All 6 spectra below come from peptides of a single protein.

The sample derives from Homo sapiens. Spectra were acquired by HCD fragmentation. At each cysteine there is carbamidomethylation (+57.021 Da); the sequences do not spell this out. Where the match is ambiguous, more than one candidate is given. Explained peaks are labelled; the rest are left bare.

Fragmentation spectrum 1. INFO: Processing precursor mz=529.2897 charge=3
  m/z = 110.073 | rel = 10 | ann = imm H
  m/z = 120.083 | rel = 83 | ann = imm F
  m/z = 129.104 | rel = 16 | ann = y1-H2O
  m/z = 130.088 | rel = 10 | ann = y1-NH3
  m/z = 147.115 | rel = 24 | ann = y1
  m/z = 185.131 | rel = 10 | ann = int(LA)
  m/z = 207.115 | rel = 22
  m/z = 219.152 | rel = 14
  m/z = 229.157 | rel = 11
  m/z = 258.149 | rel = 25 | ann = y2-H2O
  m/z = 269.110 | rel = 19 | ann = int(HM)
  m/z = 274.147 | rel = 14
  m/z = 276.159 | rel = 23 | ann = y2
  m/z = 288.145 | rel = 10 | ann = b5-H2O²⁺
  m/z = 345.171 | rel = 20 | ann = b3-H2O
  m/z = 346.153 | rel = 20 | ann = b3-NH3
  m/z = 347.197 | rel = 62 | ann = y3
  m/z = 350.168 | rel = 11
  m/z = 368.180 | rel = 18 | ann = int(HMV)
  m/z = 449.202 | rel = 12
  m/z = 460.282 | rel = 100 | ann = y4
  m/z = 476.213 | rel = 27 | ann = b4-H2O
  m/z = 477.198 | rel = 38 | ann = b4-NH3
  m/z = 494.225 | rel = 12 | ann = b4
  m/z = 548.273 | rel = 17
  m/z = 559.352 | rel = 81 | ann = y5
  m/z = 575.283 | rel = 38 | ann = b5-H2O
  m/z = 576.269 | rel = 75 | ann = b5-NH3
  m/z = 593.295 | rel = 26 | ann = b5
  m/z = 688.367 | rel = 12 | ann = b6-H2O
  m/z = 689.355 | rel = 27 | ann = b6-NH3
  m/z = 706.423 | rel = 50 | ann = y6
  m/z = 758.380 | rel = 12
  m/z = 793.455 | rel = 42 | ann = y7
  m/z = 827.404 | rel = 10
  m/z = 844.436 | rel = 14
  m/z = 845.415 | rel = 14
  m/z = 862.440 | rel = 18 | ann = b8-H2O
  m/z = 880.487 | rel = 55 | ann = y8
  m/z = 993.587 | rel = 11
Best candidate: QPHMVLSSFVLAEK
Certainty: almost certain, 99%

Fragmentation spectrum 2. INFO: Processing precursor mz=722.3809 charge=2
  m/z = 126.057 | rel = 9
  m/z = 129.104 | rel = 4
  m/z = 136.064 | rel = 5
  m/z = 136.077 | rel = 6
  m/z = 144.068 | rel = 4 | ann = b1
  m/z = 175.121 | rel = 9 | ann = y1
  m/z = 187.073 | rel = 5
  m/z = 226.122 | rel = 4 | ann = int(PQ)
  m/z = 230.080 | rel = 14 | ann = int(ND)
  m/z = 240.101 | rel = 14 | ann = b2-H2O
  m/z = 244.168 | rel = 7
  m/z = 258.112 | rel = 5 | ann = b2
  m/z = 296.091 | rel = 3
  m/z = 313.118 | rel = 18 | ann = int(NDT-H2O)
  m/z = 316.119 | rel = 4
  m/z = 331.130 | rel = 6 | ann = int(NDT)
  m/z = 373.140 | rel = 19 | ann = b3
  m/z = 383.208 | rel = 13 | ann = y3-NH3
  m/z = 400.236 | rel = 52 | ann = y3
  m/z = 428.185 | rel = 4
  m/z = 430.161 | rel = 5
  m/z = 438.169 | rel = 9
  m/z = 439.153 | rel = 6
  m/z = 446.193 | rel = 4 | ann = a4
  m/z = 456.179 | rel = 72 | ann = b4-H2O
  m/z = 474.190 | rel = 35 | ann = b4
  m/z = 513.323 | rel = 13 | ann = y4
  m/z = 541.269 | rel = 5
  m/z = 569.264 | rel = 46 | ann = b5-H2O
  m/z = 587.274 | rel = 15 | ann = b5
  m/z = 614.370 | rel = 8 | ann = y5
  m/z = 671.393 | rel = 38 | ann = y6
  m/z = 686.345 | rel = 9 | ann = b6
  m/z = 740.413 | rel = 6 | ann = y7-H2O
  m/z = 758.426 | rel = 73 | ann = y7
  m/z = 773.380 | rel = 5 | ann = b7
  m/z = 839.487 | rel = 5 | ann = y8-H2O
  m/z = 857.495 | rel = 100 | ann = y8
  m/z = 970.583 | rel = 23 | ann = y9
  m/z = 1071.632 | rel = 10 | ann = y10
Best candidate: [+42.0106]-TNDTIVSGTLPQR
Certainty: almost certain, 99%

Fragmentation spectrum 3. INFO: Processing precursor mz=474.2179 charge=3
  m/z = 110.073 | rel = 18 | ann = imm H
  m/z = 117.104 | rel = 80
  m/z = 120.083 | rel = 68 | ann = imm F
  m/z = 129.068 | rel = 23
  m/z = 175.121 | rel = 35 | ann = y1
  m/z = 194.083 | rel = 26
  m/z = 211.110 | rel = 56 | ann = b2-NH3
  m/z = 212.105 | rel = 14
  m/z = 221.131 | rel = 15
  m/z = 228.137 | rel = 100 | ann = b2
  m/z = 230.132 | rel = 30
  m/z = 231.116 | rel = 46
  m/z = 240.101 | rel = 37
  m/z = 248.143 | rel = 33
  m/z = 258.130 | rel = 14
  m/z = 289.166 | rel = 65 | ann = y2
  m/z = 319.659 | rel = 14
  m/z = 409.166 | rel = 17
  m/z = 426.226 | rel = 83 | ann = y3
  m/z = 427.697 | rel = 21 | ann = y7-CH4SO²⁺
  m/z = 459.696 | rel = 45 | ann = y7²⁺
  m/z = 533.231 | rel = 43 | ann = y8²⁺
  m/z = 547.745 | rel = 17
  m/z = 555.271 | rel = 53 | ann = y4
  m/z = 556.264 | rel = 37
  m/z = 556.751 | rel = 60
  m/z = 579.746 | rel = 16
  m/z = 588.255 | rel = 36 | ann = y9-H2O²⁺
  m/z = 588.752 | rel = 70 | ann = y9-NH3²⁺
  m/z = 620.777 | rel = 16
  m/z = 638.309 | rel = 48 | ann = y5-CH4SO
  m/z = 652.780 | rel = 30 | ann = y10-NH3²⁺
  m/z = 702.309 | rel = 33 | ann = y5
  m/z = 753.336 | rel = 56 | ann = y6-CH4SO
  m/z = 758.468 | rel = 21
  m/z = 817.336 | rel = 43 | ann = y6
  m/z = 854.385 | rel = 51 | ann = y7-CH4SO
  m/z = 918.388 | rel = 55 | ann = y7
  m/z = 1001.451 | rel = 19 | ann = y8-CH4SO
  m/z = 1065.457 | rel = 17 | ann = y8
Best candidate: VQQFTDM[+15.9949]EHNR
Certainty: almost certain, 99%

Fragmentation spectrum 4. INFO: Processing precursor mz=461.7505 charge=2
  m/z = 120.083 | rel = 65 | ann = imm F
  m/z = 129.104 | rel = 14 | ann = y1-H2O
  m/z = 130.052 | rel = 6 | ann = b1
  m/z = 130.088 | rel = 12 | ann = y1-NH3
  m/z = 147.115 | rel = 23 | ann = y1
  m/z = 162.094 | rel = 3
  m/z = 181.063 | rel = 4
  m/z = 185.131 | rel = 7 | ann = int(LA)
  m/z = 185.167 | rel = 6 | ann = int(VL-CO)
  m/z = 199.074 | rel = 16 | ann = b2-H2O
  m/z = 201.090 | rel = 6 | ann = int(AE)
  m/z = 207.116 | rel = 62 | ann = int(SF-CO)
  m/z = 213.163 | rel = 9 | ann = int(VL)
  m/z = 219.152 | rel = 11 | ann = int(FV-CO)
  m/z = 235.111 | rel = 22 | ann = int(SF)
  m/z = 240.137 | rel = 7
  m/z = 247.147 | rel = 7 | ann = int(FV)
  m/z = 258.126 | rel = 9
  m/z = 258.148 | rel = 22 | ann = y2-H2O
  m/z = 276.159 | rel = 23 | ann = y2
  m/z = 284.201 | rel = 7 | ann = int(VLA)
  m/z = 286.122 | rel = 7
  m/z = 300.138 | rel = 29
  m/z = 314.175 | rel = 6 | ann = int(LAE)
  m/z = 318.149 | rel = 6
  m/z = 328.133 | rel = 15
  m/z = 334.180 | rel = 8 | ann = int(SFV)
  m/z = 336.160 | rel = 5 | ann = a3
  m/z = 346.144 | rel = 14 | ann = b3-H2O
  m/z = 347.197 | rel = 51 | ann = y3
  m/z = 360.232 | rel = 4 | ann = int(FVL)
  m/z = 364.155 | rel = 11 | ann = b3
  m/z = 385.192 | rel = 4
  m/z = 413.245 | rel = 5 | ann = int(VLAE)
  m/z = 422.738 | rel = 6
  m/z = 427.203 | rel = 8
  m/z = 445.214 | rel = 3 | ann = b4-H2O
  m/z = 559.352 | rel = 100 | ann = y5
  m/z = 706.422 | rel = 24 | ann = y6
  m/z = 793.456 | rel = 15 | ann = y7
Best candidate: [+42.0106]-SSFVLAEK
Certainty: almost certain, 99%

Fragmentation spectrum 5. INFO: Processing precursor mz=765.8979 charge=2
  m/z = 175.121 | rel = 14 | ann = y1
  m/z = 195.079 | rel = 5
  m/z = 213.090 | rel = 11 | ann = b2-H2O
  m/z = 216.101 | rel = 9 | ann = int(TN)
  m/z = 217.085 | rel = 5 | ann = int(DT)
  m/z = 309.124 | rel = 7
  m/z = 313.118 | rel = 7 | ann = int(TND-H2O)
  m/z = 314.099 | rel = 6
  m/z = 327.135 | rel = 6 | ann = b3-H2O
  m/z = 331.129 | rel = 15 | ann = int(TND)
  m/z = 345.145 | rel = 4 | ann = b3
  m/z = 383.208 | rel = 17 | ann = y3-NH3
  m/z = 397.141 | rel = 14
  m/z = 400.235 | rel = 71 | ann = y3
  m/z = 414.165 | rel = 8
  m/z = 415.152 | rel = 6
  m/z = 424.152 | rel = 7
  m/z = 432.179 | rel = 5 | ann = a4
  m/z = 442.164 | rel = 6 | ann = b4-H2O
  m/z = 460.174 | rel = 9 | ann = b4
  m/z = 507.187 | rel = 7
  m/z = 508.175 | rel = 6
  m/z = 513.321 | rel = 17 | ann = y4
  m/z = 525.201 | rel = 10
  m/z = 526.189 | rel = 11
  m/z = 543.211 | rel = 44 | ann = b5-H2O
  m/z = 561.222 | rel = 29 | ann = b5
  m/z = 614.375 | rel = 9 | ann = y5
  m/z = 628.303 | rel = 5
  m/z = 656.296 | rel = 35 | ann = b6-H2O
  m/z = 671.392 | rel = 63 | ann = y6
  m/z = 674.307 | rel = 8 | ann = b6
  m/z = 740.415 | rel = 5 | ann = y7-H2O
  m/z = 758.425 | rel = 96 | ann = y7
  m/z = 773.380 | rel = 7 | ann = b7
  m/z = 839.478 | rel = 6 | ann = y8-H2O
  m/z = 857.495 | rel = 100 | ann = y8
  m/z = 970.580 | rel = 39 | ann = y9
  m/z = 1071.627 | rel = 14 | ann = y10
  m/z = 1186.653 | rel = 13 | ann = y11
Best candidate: [+42.0106]-STNDTIVSGTLPQR
Certainty: almost certain, 99%

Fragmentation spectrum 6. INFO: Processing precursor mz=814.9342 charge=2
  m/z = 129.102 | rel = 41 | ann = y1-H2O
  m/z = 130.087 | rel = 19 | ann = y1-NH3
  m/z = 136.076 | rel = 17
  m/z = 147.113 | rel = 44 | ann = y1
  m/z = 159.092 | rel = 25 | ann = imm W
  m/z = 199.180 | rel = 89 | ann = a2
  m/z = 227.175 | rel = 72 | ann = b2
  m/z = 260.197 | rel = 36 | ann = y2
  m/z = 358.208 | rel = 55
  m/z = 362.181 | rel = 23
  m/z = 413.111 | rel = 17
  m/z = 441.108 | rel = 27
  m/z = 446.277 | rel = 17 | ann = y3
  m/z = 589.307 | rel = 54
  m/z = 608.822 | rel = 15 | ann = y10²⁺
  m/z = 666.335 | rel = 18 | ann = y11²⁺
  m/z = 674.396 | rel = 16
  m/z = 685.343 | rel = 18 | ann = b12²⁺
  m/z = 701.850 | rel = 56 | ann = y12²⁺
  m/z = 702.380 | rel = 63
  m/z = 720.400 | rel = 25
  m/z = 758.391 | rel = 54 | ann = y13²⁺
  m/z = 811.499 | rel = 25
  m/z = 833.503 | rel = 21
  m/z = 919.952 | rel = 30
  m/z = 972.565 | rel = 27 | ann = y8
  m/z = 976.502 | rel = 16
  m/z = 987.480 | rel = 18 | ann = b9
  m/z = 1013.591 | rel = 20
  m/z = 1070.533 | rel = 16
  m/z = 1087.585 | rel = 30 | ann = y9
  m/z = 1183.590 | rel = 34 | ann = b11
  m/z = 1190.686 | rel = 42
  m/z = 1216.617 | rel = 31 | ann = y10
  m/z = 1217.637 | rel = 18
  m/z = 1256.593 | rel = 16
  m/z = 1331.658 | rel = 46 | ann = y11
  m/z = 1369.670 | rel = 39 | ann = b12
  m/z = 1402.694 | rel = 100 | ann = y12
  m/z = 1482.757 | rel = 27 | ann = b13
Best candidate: ILADEDSSRPVWLK
Certainty: almost certain, 99%

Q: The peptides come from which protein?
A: Fatty acid synthase (FASN, P49327).